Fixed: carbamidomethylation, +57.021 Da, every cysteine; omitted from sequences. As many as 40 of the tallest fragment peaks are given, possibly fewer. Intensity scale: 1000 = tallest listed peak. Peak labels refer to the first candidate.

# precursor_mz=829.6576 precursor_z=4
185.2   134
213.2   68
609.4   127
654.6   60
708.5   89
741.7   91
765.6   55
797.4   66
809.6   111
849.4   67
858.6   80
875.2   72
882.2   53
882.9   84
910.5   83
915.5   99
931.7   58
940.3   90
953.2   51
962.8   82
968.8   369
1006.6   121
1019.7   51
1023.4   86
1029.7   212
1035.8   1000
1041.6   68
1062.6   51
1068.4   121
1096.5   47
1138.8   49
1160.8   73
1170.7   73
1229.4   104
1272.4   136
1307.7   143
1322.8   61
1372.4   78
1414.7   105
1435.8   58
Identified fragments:
797.4	y7
1041.6	y9 +DE
1170.7	y10 +E
1307.7	y11 +H
654.6	y11(2+)
1435.8	y12 +Q
875.2	y15(2+) +EAI
931.7	y16(2+) +I
1096.5	y19(2+) +NSQ
1160.8	y20(2+) +E
1229.4	y21(2+) +H
1272.4	y22(2+) +S
910.5	y24(3+) +NA
968.8	y26(3+) +SS
1006.6	y27(3+) +L
1068.4	y29(3+) +VS
213.2	b2 +IV
185.2	a2
962.8	y26-18(3+) or y26-17(3+)
1023.4	y9-18 or b28(3+)
Rank 1: IVSLSSNASHENSQIEAIQHEDEHEAVLTK 99%
Modifications: none
Error: -0.1 ppm
Matched intensity: 44%
Cleavages seen: 16 of 29
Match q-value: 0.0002
Measured neutral mass: 3314.601 Da
Order taken from the database: N7-A8, N12-Q14, E16-I18, D22-E23, H24-K30

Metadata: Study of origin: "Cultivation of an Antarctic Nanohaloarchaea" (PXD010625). The proteins underwent trypsin digestion. Data were collected on Orbitrap Fusion Lumos. Fragment tolerance: 0.5 m/z.